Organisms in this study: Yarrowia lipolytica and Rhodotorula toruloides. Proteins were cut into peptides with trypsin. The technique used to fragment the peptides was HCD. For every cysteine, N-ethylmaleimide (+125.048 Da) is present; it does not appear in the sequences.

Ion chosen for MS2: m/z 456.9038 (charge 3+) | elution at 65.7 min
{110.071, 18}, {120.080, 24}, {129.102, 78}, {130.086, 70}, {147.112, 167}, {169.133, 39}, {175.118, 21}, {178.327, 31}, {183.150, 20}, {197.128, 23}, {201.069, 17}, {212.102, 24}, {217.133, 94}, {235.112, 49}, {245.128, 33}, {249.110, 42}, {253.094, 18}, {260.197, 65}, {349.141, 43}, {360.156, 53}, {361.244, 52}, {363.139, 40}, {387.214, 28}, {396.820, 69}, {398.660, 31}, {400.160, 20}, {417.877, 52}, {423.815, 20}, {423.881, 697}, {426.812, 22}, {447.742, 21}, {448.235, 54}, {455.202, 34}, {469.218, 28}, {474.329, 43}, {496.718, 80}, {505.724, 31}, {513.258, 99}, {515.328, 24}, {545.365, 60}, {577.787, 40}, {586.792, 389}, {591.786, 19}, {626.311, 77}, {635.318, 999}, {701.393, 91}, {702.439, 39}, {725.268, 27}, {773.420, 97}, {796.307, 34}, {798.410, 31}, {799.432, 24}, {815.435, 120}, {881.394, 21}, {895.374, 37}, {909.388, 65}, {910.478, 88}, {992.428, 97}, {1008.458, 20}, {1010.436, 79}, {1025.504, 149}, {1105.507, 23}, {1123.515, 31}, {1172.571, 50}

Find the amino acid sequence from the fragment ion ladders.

For the precursor at m/z 456.9038 in charge state 3+, the neutral mass is 1367.690 Da.

The y series goes from the C-terminus, and its starting value is water plus a proton (19.018):
y1 147.112: +128.094 = K
y2 260.197: +113.085 = L/I
y3 361.244: +101.047 = T
y4 474.329: +113.085 = L/I
y5 545.365: +71.036 = A
y6 773.420: +228.055 = C(+125.05)
y7 910.478: +137.058 = H
y8 1025.504: +115.026 = D
y9 1172.571: +147.067 = F
Step from the last y ion to MH+: 196.13 = possibly P + V (order not shown)

b series, N-terminal end first, starting from the mass of a proton (1.007):
b2 197.128: +196.121 = possibly P + V (order not shown)
b? 895.374: +698.246 = a gap that this step does not resolve
b? 1008.458: +113.084 = L/I
Gap between the last b ion and the whole peptide (MH+, less water): 342.23 = a gap that this step does not resolve

So far the sequence reads <196.121>FDHCALTLK, with masses in place of the unread parts. L is written for L/I.

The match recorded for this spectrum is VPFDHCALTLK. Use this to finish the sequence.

- VP: calculated 196.121, observed 196.121
The peptide's calculated mass is 1367.691 Da.

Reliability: 99%
Fragment matches: {"110.071": "immonium H", "120.080": "immonium F", "129.102": "y1-H2O", "130.086": "y1-NH3", "147.112": "y1", "169.133": "a2", "197.128": "b2", "217.133": "int(PF-CO)", "245.128": "int(PF)", "253.094": "int(DH)", "260.197": "y2", "360.156": "int(PFD)", "361.244": "y3", "387.214": "y6++", "400.160": "int(FDH)", "423.881": "y10+++", "474.329": "y4", "513.258": "y8++", "545.365": "y5", "577.787": "y9-H2O++", "586.792": "y9++", "626.311": "y10-H2O++", "635.318": "y10++", "725.268": "int(PFDHC)", "773.420": "y6", "796.307": "int(PFDHCA)", "895.374": "b7", "910.478": "y7", "1008.458": "b8", "1025.504": "y8", "1172.571": "y9"}